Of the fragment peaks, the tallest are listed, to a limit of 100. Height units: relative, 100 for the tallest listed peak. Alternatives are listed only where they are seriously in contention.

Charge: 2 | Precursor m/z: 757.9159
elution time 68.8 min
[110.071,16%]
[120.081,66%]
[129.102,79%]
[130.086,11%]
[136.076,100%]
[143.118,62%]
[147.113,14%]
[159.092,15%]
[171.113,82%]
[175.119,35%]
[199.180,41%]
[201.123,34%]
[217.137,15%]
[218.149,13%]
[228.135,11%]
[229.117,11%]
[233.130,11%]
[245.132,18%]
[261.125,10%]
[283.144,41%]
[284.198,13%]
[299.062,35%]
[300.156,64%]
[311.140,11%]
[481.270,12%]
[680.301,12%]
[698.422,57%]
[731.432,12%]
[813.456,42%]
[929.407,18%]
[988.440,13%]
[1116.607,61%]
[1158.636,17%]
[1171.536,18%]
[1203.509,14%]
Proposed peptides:
1) AVEVGFVDPNVAVAK - 0.99
Mods: none
Chemical formula: C69H111N17O21
Intensity explained: 55%
Labelled peaks:
b2+: 171.113
y1-H2O+: 129.102
imm F: 120.081
b3+: 300.156
a2+: 143.118
y11+: 1116.607
y7+: 698.422
y8+: 813.456
y2-NH3+: 201.123
y1+: 147.113
y2+: 218.149
y1-NH3+: 130.086
internal VE: 229.117

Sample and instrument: The biological source of the sample is Solanum lycopersicum. Sample details: strain: Micro-Tom; material: stamens from 10 mm floral buds. Enzyme: trypsin. Which instrument? Q Exactive.